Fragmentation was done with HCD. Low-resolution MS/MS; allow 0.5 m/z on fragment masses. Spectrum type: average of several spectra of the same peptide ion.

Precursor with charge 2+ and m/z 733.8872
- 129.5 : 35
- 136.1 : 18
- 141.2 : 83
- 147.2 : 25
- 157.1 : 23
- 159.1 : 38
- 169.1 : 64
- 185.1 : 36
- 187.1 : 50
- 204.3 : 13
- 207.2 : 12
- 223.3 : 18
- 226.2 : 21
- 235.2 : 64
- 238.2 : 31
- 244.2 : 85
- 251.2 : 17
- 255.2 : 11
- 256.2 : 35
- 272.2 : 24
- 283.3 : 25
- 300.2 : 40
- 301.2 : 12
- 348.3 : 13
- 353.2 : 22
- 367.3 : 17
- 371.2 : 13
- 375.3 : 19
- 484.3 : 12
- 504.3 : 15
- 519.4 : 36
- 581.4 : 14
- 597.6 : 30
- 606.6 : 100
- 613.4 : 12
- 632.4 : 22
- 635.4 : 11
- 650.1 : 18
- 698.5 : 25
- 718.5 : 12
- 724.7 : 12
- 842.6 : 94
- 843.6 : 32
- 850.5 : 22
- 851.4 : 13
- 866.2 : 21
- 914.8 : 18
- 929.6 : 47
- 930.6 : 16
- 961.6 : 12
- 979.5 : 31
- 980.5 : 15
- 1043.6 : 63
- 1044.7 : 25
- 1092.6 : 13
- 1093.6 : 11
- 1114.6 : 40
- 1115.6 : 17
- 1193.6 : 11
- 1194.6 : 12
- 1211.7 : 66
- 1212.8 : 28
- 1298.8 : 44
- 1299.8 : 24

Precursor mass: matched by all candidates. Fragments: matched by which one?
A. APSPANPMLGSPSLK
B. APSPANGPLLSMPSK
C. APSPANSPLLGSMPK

Which one? C, APSPANSPLLGSMPK.

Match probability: 99%
Ions assigned: a2 = 141.2, y1 = 147.2, b2 = 169.1, y2-18 = 226.2, b3-18 = 238.2, y2 = 244.2, b3 = 256.2, b4 = 353.2, y3 = 375.3, y5 = 519.4, y12^2+ = 606.6, y6 = 632.4, y13^2+ = 650.1, y14^2+ = 698.5, y8 = 842.6, y8 isotope = 843.6, y9 = 929.6, y9 isotope = 930.6, y10 = 1043.6, y10 isotope = 1044.7, b12 = 1092.6, b12 isotope = 1093.6, y11 = 1114.6, y11 isotope = 1115.6, y12-17 = 1194.6, y12 = 1211.7, y12 isotope = 1212.8, y13 = 1298.8, y13 isotope = 1299.8